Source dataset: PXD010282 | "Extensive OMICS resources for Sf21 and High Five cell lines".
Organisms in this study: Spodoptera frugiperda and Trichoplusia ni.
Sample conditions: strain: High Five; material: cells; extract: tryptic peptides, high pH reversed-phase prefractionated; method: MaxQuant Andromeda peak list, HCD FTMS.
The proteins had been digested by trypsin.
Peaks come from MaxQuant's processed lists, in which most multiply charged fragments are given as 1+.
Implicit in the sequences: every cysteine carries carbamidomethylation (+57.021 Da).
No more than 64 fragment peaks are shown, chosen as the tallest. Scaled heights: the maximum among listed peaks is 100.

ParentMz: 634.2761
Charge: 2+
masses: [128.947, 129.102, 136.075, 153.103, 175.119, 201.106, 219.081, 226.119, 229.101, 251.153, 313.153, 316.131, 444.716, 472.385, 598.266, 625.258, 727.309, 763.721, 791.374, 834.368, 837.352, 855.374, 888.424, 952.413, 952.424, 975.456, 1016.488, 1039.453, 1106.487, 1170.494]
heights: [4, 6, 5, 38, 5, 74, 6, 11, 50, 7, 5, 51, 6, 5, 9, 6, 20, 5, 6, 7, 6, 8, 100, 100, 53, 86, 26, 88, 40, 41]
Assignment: PMSPQEFM[+15.9949]ER, probability 0.99
Mods: oxidation on M8; Formula: C53H82N14O18S2; Share of listed intensity explained: 71%; Backbone bonds with an ion: 7 of 9; Source protein: Uncharacterized protein DDB_G0284459-like isoform X1 (LOC113502792, A0A7E5WHX9); Position in protein: 380-389; Measured neutral mass: 1266.538 Da; Residues whose order the peaks leave open: F7-E9
Peak labels: 888.424 = y7-CH4SO, 1039.453 = y8, 975.456 = y8-CH4SO, 201.106 = a2, 952.424 = y7, 316.131 = b3, 229.101 = b2, 1170.494 = y9, 727.309 = y5, 226.119 = internal PQ, 598.266 = y4, 855.374 = y6, 791.374 = y6-CH4SO, 837.352 = y6-H2O, 219.081 = internal MS, 175.119 = y1, 313.153 = internal SPQ